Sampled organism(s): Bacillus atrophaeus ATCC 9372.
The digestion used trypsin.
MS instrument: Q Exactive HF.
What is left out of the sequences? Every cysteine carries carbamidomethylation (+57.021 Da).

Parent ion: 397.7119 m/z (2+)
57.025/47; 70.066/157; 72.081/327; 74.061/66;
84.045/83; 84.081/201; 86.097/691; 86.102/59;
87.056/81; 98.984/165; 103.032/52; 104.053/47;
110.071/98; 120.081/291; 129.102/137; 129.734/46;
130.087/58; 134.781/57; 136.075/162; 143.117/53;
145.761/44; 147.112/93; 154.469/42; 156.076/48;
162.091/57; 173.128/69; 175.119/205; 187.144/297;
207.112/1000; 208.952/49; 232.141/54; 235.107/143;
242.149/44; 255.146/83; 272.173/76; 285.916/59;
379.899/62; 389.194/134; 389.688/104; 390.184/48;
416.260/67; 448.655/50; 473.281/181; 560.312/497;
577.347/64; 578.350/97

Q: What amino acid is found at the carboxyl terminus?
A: R (arginine).

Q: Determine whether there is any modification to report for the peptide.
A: No, none to report.

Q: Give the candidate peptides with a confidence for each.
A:
#1 SFSGALGR [99%]

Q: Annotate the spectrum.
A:
imm. L/I 86.097
imm. F 120.081
y1 175.119
a2 207.112
y2 232.141
b2 235.107
internal GAL 242.149
prec-NH3^2 389.194
y4 416.260
y5 473.281
y6 560.312

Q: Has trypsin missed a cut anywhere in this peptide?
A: None.